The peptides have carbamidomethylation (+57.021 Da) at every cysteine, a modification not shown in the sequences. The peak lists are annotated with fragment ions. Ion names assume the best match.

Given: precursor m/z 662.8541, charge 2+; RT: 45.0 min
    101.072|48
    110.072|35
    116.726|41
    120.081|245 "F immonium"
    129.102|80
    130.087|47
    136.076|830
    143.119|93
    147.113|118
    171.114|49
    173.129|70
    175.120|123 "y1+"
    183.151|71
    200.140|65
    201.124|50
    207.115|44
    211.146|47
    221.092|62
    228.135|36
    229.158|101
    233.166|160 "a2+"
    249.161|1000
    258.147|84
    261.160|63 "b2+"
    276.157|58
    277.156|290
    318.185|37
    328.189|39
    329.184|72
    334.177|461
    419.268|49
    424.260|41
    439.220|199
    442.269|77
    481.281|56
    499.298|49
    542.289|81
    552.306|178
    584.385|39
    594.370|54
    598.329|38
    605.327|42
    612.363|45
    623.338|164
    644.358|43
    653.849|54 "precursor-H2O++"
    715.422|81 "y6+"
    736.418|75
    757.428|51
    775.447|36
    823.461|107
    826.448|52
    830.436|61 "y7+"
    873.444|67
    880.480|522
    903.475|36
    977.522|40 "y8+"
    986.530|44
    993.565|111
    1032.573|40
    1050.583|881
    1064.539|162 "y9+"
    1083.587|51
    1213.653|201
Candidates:
- IFSFDGK[Formyl]DVLR - low, 40%
Measured neutral mass: 1323.694 Da

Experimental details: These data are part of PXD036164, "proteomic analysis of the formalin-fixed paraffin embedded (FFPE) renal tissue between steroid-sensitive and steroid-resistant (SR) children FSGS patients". Sample source (organism): Homo sapiens. Digested with trypsin. Instrument = Q Exactive HF; fragmentation = HCD.